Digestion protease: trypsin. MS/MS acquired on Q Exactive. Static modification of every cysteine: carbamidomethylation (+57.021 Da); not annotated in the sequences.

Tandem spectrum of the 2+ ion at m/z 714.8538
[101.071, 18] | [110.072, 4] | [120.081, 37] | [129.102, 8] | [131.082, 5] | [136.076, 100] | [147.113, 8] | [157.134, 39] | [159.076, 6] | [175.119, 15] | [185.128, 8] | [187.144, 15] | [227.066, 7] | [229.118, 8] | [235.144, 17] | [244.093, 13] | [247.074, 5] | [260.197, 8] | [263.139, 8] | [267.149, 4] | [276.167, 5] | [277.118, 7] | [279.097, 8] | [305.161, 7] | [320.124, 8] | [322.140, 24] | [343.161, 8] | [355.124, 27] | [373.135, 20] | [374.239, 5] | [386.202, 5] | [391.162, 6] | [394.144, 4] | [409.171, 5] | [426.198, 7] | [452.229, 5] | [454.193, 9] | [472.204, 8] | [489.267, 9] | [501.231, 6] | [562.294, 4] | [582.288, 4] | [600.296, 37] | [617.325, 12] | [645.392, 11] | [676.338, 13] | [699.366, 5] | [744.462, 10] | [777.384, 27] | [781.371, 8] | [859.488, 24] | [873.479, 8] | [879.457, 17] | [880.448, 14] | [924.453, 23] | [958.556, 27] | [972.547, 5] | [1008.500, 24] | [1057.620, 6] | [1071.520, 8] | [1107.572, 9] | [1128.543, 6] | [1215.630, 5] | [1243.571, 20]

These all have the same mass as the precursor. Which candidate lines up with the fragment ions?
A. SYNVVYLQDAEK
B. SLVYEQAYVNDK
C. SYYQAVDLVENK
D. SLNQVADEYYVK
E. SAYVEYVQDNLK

Answer: E
Matched b and y ions by option: 1 for A, 1 for B, 2 for C, 1 for D and 10 for E.

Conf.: firm
Ions assigned: 147.11 -> y1 | 260.20 -> y2 | 374.24 -> y3 | 489.27 -> y4 | 617.33 -> y5 | 879.46 -> y7 | 1008.50 -> y8 | 1107.57 -> y9 | 159.08 -> b2 | 322.14 -> b3 | 129.10 -> y1-18 | 600.30 -> y5-17 | 699.37 -> y6-17 | 131.08 -> a2 | 343.16 -> int(VQD) | 101.07 -> immonium Q | 136.08 -> immonium Y
Looks chimeric with: EDQVVDVSGAAVLK, 2+, precursor 715.38. Ions: 373.14 -> b3 | 472.20 -> b4 | 645.39 -> y7 | 744.46 -> y8 | 859.49 -> y9 | 958.56 -> y10 | 1057.62 -> y11